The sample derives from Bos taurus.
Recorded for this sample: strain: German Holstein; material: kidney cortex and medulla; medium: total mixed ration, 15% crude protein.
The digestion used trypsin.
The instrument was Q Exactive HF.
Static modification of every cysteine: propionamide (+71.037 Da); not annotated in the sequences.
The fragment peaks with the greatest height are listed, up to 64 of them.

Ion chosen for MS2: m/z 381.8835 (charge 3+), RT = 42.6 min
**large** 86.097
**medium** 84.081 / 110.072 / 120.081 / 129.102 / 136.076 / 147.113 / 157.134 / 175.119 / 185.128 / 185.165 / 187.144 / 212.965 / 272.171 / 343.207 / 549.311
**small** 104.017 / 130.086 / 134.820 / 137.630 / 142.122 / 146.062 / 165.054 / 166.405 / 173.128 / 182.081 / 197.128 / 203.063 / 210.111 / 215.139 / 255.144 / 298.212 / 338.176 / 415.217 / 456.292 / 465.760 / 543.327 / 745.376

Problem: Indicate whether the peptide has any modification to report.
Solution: No, there is none to report.

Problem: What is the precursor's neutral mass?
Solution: Result 1142.629 Da; calc: (m/z − 1.00728) × 3.

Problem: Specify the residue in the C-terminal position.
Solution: Arginine, i.e. R.

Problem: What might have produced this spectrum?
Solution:
  AIITSDSLAPR (confidence 99%)

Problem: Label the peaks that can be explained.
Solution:
- 175.119: y1+
- 272.171: y2+
- 343.207: y3+
- 456.292: y4+
- 543.327: y5+
- 745.376: y7+
- 185.128: b2+
- 298.212: b3+
- 255.144: y2-NH3+
- 157.134: a2+
- 187.144: internal IT-CO
- 197.128: internal IT-H2O
- 215.139: internal IT
- 86.097: imm(L/I)

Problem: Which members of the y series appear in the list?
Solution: y1, y2, y3, y4, y5 and y7.

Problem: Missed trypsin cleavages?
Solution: None present.

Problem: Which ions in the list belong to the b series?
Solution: b2 and b3.

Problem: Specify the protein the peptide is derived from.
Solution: medium-chain acyl-CoA ligase (ACSM5, E1BHV3), residues 165 to 175.